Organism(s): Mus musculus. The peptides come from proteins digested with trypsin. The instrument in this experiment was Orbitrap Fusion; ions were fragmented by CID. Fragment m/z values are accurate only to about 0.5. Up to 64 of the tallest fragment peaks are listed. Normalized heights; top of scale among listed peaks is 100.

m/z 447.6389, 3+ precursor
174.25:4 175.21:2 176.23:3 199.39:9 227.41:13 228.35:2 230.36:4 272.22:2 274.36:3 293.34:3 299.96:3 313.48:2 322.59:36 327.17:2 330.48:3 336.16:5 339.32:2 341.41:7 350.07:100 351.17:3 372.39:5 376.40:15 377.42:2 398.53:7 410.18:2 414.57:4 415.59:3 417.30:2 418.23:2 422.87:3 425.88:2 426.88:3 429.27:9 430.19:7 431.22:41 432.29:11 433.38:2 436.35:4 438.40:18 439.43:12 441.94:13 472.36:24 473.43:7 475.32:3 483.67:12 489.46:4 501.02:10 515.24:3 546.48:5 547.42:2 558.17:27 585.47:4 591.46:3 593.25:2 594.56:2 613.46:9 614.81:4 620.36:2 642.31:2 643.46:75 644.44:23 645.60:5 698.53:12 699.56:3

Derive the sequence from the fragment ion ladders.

At charge 3+, a precursor m/z of 447.6389 gives a neutral mass of 1339.895 Da.

y ions in order from the C-terminus, measured from water plus a proton (19.018):
y1 376.40: +357.38 = K(+229.16)
y2 489.46: +113.06 = L/I
y3 546.48: +57.02 = G
y4 643.46: +96.98 = P
Last y -> MH+ (whole peptide): 697.44 = a stretch that the mass alone does not identify

In the b series, reading runs from the N-terminus and begins at a proton (1.007):
b2 227.41: +226.40 = a gap that fits E + P, or L/I + L/I (order open)
b4 698.53: +471.12 = a gap that fits K(+229.16) + N (order open)

Result: [gap 226.40][gap 471.12]PGLK(+229.16), incomplete where a mass is shown. Mass does not tell L from I, so L stands for either.

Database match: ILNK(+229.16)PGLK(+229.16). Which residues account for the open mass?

- IL: calculated 226.168, observed 226.40
- NK(+229.16): calculated 471.301, observed 471.12
The whole peptide comes to 1339.896 Da, against 1339.895 measured.

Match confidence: firm, 98%
Labelled peaks:
y1: 376.40
y2: 489.46
y3: 546.48
y4: 643.46
y4++: 322.59
y5++: 501.02
y6++: 558.17
b2: 227.41
b4: 698.53
b4++: 350.07
b7++: 483.67
y2-NH3: 472.36
a2: 199.39
parent-H2O+++: 441.94
y1 isotope: 377.42
y2-NH3 isotope: 473.43
y3 isotope: 547.42
y4 isotope: 644.44
b4 isotope: 699.56